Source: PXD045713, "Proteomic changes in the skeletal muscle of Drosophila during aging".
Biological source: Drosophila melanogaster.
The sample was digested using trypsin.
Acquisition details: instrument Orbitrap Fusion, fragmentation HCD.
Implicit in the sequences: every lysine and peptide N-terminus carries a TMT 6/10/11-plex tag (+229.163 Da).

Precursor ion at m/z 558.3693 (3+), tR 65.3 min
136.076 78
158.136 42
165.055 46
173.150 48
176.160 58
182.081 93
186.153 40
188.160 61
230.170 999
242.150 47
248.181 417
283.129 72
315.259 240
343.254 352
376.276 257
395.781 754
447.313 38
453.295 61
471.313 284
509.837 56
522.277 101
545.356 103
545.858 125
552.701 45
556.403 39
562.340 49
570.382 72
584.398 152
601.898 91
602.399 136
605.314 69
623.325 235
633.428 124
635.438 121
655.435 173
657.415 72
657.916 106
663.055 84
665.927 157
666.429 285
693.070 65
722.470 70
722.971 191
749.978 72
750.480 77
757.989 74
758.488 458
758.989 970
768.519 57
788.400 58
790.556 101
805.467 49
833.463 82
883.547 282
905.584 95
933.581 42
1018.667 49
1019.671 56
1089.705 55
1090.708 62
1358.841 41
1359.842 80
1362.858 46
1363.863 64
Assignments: whole tag at 230.170, a1 at 315.259, b1 at 343.254, y1 at 376.276, y3(2+) at 395.781, y4(2+) at 453.295, b2 at 471.313, y5(2+) at 509.837, y6(2+) at 545.356, y6(2+) 13C at 545.858, a3 at 556.403, b3 at 584.398, y7(2+) at 601.898, b4 at 655.435, y8-NH3(2+) at 657.415, y8-NH3(2+) 13C at 657.916, y8(2+) at 665.927, b5 at 768.519, y3 at 790.556, b6 at 883.547, y4 at 905.584, y5 at 1018.667, y5 13C at 1019.671, y6 at 1089.705, y6 13C at 1090.708
Peptide: IQLAIDGKK (0.99)
Theoretical neutral mass: 1672.0856 Da | Share of listed intensity explained: 50% | Cleavages seen: 7 of 8 | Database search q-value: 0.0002 | Source protein: Titin (sls, Q9I7U4) | Protein positions: 17142-17150 | Species: Drosophila melanogaster | Observed mass: 1672.086 Da